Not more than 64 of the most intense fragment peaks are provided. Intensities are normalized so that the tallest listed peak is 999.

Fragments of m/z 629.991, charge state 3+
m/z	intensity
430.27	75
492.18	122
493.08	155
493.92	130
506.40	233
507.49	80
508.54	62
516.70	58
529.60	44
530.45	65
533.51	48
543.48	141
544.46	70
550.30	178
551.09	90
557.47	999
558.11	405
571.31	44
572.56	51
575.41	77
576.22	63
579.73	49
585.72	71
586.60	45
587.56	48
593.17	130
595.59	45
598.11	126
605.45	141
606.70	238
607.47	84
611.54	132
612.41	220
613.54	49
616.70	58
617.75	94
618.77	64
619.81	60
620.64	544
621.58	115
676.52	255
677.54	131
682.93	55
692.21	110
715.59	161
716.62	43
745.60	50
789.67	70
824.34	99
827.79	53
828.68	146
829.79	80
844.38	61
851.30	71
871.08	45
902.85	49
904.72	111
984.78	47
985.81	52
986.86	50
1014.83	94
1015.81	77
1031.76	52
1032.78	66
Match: FSVGHQLSQDLAVPFDK (0.99)
Modifications: none; Calculated monoisotopic mass: 1886.9527 Da; Bonds covered: 8 of 16; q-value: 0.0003; Observed mass: 1886.951 Da
Annotation: 676.52 (y6), 506.40 (y4), 550.30 (b10 2+), 493.08 (b9 2+), 605.45 (y5), 677.54 (y6 M+1), 598.11 (b11-H2O 2+), 904.72 (y8), 692.21 (b13 2+), 507.49 (y4 M+1), 789.67 (y7), 1032.78 (y9), 827.79 (y15 2+), 871.08 (y16 2+)

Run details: The origin of the sample is Selaginella moellendorffii. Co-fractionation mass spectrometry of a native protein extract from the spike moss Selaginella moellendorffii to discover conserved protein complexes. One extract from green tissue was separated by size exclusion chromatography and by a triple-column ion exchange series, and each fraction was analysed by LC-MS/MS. Conditions of this sample: run type: fraction series; material: green tissue; extract: native protein extract, size exclusion chromatography; fraction: SEC fraction 06. The proteins underwent trypsin digestion. Analysis was carried out on Orbitrap Fusion Lumos. MS2 resolution: low (0.5 m/z tolerance).